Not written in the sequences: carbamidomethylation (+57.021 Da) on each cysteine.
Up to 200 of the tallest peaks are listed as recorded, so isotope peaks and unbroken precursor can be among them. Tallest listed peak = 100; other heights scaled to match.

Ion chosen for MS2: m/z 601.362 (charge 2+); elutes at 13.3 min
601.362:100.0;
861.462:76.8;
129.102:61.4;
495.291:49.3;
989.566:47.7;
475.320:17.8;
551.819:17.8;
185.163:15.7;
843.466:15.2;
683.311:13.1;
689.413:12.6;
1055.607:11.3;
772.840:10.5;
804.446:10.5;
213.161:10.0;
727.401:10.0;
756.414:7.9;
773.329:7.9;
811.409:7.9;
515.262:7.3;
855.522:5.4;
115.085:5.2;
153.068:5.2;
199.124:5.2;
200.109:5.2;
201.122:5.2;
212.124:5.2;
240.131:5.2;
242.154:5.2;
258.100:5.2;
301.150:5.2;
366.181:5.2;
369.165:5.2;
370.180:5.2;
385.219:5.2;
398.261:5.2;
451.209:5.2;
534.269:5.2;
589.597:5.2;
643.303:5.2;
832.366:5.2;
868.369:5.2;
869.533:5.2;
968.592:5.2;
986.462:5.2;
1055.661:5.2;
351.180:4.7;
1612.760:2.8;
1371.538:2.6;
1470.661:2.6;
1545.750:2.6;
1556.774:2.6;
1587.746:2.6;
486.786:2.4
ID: VLKGDVDKLSK
Conf.: 0.99
Could also be: none
Modifications: none
Formula: C53H96N14O17
Calculated monoisotopic mass: 1200.7078 Da
Neutral mass: 1200.709 Da
Marked peaks: 129.10 y1-H2O, 185.16 a2, 201.12 LS internal, 213.16 b2, 301.15 KGD internal, 475.32 y4, 495.29 y9++, 551.82 y10++, 601.36 prec++, 689.41 y6, 727.40 b7, 804.45 y7, 843.47 y8-H2O, 861.46 y8, 968.59 b9, 989.57 y9, 1055.61 b10

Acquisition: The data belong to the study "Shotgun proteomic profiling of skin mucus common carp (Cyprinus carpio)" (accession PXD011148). The sample material stems from Cyprinus carpio. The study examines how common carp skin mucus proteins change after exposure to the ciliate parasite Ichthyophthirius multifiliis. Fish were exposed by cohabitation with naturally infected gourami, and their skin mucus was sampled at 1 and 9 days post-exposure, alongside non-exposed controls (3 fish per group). Sample details: material: skin mucus; treatment: non-exposed control; group: non-exposed control. Protein digestion was performed with trypsin. The experiment used TripleTOF 5600 as its mass spectrometer.